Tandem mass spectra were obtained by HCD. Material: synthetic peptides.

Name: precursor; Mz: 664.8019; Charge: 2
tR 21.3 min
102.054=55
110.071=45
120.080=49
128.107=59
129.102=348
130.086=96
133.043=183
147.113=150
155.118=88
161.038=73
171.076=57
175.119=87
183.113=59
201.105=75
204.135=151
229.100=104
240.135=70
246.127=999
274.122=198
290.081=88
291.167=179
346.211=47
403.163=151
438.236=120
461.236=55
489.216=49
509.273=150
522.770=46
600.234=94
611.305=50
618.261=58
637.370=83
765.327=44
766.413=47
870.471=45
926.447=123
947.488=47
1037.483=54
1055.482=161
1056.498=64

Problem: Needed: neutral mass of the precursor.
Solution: In daltons, 1327.589, from (m/z − 1.00728) × 2.

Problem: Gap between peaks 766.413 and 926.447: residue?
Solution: The match is cysteine (C) with carbamidomethylation: gap 160.034, residue mass 160.031.

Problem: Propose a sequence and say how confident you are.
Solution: C[+57.0215]LEC[+57.0215]EKAFSGK 0.99

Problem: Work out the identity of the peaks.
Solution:
ion	m/z
E immonium	102.05
F immonium	120.08
y1-H2O	129.10
y1-NH3	130.09
a1	133.04
y1	147.11
y2	204.14
a2	246.13
b2	274.12
int. EC[+57.0215]	290.08
y3	291.17
b3	403.16
y4	438.24
int. C[+57.0215]EKA	489.22
y5	509.27
y6	637.37
y7	766.41
y8	926.45
y9-H2O	1037.48
y9	1055.48